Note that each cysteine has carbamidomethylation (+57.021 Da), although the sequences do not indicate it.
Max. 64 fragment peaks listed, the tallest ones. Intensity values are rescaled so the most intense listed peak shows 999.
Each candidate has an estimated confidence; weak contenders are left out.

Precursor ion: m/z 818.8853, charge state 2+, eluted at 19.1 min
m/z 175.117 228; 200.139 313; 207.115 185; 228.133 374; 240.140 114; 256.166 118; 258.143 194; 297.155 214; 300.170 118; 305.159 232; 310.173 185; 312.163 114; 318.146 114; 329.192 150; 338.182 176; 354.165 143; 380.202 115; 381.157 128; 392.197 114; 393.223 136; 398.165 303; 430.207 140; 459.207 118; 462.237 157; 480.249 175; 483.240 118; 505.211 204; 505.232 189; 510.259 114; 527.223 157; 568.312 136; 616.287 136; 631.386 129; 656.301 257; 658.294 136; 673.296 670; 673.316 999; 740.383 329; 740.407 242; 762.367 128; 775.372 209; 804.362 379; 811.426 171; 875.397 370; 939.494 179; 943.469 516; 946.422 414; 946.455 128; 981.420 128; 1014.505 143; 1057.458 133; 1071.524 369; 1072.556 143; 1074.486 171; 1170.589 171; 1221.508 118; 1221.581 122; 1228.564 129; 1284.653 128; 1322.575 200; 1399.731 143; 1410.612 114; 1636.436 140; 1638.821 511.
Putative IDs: {"NLSTFQAAMPANDEK": "almost certain"}
Chemical formula: C69H109N19O25S; Calculated monoisotopic mass: 1635.7563 Da; Intensity explained: 36%; Bond coverage: 8 of 14; Measured neutral mass: 1635.756 Da; Residues the ladder does not order: N1-L2, S3-T4, P10-A11, N12-K15
Identified fragments:
505.23 → y4
673.32 → y6
804.36 → y7
875.40 → y8
946.42 → y9
1074.49 → y10
1221.58 → y11
228.13 → b2
762.37 → b7
258.14 → y2-H2O
656.30 → y6-NH3
1057.46 → y10-NH3
297.16 → b3-H2O
946.46 → b9-H2O
1228.56 → b12-H2O
200.14 → a2
398.17 → int. PAND

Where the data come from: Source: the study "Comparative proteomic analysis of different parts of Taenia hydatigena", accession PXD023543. Organism of origin: Taenia hydatigena. The protease used was trypsin. Acquired on TripleTOF 5600.